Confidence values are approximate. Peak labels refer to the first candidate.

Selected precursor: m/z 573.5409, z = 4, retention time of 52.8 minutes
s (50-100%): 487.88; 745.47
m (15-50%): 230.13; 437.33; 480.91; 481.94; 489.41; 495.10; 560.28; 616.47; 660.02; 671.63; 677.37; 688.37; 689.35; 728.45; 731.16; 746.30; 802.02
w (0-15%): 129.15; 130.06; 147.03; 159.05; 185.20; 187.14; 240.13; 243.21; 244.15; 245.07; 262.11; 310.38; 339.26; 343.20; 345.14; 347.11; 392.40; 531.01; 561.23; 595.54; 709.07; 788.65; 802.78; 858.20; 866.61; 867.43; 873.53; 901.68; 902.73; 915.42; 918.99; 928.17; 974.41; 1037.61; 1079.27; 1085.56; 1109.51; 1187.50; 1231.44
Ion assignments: y1 +K at 147.03; y3 +AE at 347.11; y5 +AA at 489.41; y5^2 at 245.07; y6 +A at 560.28; y7^2 +E at 345.14; y12^2 at 616.47; b8^2 at 531.01; b9^2 +E at 595.54; b10^2 +E at 660.02; b11^2 +G at 688.37; b12^2 +N at 745.47; b13^2 +L at 802.02; b14^2 +E at 866.61; y1-H2O at 129.15; y6 iso1 at 561.23
Assignment: FRPDQRFLEEGNLEAAAAEK [99%]
Molecular formula: C100H155N29O33
Theoretical neutral mass: 2290.1342 Da
Precursor mass error: +0.1 ppm
Matched intensity: 47%
Species: Mus musculus
Precursor neutral mass: 2290.134 Da
Residues whose order the peaks leave open: F1-L8, A18-E19

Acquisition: The sample analysed here came from Mus musculus. Synaptic membranes from P15 brains; IP with anti-GluD1 or rabbit IgG cross-linked to protein G magnetic beads; on-bead trypsin/LysC digestion, C18 StageTip; nanoLC C18 50 cm, 100 min gradient; Orbitrap Fusion, HCD, ion trap MS/MS. Sample conditions: strain: Swiss; material: brain synaptic membrane fraction; time: postnatal day 15; extract: immunoprecipitation, on-bead tryptic digest. Digestion was done with trypsin. Instrument and fragmentation method: Orbitrap Fusion Lumos, HCD. Expect fragment mass errors of up to 0.5 m/z.